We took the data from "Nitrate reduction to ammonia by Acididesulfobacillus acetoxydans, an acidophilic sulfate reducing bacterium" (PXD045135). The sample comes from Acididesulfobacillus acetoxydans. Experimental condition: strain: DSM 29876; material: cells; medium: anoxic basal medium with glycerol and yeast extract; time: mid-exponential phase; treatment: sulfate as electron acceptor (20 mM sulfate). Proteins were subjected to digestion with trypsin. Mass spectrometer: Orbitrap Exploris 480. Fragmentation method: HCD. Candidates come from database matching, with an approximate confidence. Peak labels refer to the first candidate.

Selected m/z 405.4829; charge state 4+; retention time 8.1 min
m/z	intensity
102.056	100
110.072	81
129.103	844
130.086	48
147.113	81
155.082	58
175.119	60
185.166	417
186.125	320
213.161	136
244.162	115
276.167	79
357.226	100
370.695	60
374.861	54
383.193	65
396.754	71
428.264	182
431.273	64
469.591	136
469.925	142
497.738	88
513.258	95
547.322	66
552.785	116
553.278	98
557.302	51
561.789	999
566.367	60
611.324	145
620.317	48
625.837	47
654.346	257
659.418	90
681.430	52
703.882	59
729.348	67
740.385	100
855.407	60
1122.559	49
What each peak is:
147.113  y1
431.273  y4
740.385  y7
370.695  y7^2
855.407  y8
513.258  y10^2
1122.559  y11
561.789  y11^2
374.861  y11^3
625.837  y12^2
654.346  y13^2
703.882  y14^2
469.591  y14^3
213.161  b2
129.103  y1-H2O
130.086  y1-NH3
552.785  y11-H2O^2
553.278  y11-NH3^2
185.166  a2
155.082  int(PG)
186.125  int(GK)
383.193  int(PGLD)
110.072  H immonium
469.925  y14^3 M+1
Peptide candidates: {"VLVGKPGLDGHDRGAK": "very strong"}
Modified residues: none
Monoisotopic mass: 1617.8951 Da
Mass error: +4.6 ppm
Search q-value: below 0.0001
Source protein: Methylmalonyl-CoA mutase C-terminal domain protein (DEACI_1923, A0A8S0W7Y1)
Taxon: Acididesulfobacillus acetoxydans